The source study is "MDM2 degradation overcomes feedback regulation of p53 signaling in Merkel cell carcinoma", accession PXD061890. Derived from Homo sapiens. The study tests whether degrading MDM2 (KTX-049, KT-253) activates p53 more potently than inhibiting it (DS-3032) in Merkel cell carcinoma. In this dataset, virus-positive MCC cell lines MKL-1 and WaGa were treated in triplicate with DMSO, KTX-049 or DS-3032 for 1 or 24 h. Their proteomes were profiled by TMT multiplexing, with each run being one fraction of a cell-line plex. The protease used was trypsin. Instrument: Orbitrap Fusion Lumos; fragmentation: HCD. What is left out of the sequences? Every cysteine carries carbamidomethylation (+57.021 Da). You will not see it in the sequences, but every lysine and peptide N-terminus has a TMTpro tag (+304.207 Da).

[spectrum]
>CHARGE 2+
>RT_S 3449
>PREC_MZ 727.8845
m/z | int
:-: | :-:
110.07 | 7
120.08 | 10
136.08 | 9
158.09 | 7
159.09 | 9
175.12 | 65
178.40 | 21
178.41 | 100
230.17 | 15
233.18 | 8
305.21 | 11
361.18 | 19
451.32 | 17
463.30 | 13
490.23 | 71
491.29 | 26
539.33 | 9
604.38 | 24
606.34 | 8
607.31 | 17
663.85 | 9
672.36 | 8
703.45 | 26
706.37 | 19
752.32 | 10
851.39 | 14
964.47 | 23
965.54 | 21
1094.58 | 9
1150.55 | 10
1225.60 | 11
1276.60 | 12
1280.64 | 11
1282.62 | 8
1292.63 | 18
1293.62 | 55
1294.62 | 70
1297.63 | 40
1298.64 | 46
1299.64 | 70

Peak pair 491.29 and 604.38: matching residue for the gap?
The interval measures 113.09 and matches leucine or isoleucine (L/I), residue mass 113.08.

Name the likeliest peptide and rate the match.
WLVFDEADR
Match probability: 0.99

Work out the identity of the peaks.
immonium F	120.08
y1-NH3	158.09
immonium W	159.09
y1	175.12
whole tag	305.21
y3	361.18
a1	463.30
y4	490.23
b1	491.29
b2	604.38
b3	703.45
y6	752.32
y7	851.39
y8	964.47
b5	965.54
b6	1094.58
b8	1280.64

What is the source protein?
ATP-dependent DNA helicase DDX31 (DDX31, Q9H8H2), residues 384 to 392.